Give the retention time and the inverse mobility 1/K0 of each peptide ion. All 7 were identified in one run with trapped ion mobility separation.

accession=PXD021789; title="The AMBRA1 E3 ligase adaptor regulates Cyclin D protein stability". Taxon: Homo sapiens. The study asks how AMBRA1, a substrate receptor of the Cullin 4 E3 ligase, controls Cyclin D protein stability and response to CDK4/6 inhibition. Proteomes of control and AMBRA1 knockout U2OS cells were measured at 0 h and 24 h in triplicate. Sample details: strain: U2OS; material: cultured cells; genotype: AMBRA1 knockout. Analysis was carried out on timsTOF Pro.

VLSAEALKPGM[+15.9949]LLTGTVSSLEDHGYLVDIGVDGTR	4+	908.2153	34.0	1.147
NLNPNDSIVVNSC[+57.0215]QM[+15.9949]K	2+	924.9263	14.3	1.113
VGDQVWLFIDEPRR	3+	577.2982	25.6	0.862
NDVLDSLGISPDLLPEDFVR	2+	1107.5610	36.9	1.246
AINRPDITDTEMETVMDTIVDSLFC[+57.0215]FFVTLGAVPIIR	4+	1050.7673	47.4	1.161
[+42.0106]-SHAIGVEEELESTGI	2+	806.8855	19.2	1.068
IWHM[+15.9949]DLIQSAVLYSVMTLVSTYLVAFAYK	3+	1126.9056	47.3	1.164